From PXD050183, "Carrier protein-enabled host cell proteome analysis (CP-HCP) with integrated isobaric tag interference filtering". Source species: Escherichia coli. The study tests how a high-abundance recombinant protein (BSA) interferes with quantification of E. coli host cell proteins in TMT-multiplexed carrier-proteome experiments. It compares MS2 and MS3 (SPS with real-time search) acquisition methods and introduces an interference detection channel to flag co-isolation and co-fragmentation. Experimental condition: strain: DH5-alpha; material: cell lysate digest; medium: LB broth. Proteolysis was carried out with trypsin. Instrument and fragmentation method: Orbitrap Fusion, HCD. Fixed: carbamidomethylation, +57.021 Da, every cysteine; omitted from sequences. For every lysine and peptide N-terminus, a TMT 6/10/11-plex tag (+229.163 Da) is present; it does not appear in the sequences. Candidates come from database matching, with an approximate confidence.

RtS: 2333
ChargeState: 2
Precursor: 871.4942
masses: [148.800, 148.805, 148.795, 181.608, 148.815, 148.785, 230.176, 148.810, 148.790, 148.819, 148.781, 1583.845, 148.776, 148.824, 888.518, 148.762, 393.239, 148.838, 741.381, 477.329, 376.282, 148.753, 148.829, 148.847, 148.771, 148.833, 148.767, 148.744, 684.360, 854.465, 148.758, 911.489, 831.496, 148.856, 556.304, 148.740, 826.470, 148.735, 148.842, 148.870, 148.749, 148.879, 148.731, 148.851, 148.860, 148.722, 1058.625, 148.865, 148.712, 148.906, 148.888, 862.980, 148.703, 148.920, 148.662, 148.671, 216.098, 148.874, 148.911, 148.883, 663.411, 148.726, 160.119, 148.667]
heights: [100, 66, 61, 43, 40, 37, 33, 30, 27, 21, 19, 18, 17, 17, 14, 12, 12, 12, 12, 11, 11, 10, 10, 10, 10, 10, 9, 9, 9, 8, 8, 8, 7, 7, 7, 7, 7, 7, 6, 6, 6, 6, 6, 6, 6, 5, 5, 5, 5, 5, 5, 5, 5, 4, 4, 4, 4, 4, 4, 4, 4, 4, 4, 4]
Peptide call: YYQGIGPAWTK (prob. 90%)
PTMs: only the fixed ones
Share of listed intensity explained: 14%
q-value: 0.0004
From protein: Aerobic glycerol-3-phosphate dehydrogenase (glpD, P13035)
Organism: Escherichia coli
Measured neutral mass: 1740.974 Da
Specificity: one end was not made by the enzyme
Stretches of unproven order: P7-A8
Fragment matches: [(376.282, "y1"), (393.239, "b1"), (477.329, "y2"), (556.304, "b2"), (663.411, "y3"), (684.360, "b3"), (741.381, "b4"), (826.470, "a5"), (831.496, "y5"), (854.465, "b5"), (862.980, "precursor-NH3²⁺"), (888.518, "y6"), (911.489, "b6"), (1058.625, "y8")]